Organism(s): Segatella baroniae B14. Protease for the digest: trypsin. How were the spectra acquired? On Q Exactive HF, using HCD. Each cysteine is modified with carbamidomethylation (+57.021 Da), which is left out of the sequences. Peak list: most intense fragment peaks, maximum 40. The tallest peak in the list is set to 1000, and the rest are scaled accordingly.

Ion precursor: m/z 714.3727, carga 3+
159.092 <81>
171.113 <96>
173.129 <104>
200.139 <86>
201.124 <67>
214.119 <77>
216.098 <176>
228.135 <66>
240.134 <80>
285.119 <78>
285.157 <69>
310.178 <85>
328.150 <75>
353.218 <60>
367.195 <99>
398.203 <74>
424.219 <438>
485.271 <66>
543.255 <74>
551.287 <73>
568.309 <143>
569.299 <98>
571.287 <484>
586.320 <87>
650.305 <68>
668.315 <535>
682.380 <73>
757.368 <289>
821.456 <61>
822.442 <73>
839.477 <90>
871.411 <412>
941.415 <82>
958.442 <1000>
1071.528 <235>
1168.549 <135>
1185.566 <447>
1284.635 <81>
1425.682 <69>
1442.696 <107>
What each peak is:
310.178,y2
367.195,y3
424.219,y4
571.287,y5
757.368,y6
871.411,y7
958.442,y8
1071.528,y9
1185.566,y10
1284.635,y11
1442.696,y13
171.113,b2
285.157,b3
586.320,b6
941.415,y8-NH3
1168.549,y10-NH3
1425.682,y13-NH3
568.309,b6-H2O
569.299,b6-NH3
682.380,b7-NH3
173.129,int SL-CO
200.139,int LN-CO
201.124,int SL
214.119,int VN
216.098,int NT
228.135,int LN
159.092,imm W
ID: GLNTSLLGTVNLSNWFGGYK
Conf.: 99%
Modifications: none
Theoretical neutral mass: 2140.0953 Da
Precursor error: +0.5 ppm
Intensity explained: 79%
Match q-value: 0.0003
Protein match: Putative immunoreactive 43 kDa antigen PG32 (PBR_2501, D8DZE1)
Position in protein: 92-111
Organism: Segatella baroniae
Measured neutral mass: 2140.096 Da
Order taken from the database: G1-L2, T4-L6, G8-T9, Y19-K20